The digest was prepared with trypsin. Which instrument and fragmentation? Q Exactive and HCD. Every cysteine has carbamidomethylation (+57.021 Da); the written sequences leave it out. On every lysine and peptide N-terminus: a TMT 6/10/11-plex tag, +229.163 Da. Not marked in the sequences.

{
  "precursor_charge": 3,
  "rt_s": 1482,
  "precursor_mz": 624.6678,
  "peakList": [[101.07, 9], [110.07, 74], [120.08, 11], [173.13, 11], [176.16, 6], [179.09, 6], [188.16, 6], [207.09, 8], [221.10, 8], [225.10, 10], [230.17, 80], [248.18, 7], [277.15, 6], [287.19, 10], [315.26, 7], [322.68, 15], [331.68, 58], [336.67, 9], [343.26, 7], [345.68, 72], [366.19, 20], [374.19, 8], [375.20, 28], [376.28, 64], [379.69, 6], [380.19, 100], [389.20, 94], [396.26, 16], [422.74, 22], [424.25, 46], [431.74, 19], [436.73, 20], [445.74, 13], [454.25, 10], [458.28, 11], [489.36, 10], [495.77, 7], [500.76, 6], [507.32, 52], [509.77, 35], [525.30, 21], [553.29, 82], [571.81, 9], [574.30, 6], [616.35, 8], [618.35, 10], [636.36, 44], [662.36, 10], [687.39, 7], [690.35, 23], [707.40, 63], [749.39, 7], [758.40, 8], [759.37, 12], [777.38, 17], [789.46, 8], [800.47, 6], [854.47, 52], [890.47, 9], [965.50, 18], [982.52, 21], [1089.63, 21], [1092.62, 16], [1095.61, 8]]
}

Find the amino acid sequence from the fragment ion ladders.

Precursor at m/z 624.6678 and 3+, hence neutral mass 1870.982 Da.

y series from the C-terminal end, starting value H2O + H+ (19.018):
y1 376.28: +357.26 = K(+229.16)
y2 507.32: +131.04 = M
y3 636.36: +129.04 = E
y4 707.40: +71.04 = A
y5 854.47: +147.07 = F
y6 982.52: +128.05 = Q
y7 1095.61: +113.09 = L/I
Spacing between the final y ion and MH+: 776.38 = unidentified residues

The b ladder begins at 1.007 (a proton) and is read from the N-terminus:
b1 287.19: +286.18 = G with the terminal +229.16
b2 424.25: +137.06 = H
b3 553.29: +129.04 = E
b4 690.35: +137.06 = H
b5 777.38: +87.03 = S
b6 890.47: +113.09 = L/I

Peptide matched to the spectrum: GHEHSIQFAEMK, computed mass 1870.977 Da. The ladders do not distinguish L from I.

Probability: 99%
Labelled peaks:
- 101.07: imm. Q
- 110.07: imm. H
- 120.08: imm. F
- 207.09: HS-H2O internal
- 225.10: HS internal
- 230.17: intact tag
- 277.15: b3 2+
- 287.19: b1
- 336.67: b4-H2O 2+
- 345.68: b4 2+
- 376.28: y1
- 380.19: b5-H2O 2+
- 389.20: b5 2+
- 396.26: a2
- 424.25: b2
- 436.73: b6-H2O 2+
- 445.74: b6 2+
- 500.76: b7-H2O 2+
- 507.32: y2
- 509.77: b7 2+
- 525.30: a3
- 553.29: b3
- 574.30: b8-H2O 2+
- 618.35: y3-H2O
- 636.36: y3
- 662.36: a4
- 690.35: b4
- 707.40: y4
- 749.39: a5
- 759.37: b5-H2O
- 777.38: b5
- 854.47: y5
- 890.47: b6
- 965.50: y6-NH3
- 982.52: y6
- 1095.61: y7